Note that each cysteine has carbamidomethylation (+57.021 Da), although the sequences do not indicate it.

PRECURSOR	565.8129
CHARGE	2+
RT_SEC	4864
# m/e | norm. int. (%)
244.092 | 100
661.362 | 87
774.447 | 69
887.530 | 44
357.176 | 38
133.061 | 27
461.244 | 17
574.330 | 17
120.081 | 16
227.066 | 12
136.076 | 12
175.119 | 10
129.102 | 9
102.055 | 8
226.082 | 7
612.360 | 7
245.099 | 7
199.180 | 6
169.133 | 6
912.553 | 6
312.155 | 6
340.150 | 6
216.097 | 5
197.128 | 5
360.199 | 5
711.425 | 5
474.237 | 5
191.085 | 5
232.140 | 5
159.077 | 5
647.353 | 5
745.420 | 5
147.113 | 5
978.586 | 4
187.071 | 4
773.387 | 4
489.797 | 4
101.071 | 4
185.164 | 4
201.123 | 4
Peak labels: {"244.09": "b(2)", "661.36": "y(6)", "774.45": "y(7)", "887.53": "y(8)", "357.18": "b(3)", "461.24": "y(4)", "574.33": "y(5)", "227.07": "b(2)-17", "175.12": "y(1)", "226.08": "b(2)-18", "340.15": "b(3)-17", "216.10": "a(2)", "360.20": "y(3)", "232.14": "y(2)", "101.07": "Imm-Q", "201.12": "int LS"}
Hits:
#1 DQLLSLTQGR: 0.99
Formula: C47H83N15O17; Calculated mass: 1129.6091 Da; Cleavages seen: 8 of 9; Measured neutral mass: 1129.611 Da; Order taken from the database: D1-Q2
Likely interfering peptide: IM[Oxidation]NVIGEPVDEAGPLVTAHKR (4+), giving b(4) 474.24, y(5) 612.36, y(6) 711.43, b(7) 773.39, y(9) 978.59

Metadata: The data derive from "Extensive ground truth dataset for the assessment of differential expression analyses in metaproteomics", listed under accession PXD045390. Digested with trypsin. Fragmentation was carried out by HCD, with Orbitrap Exploris 480 as the instrument.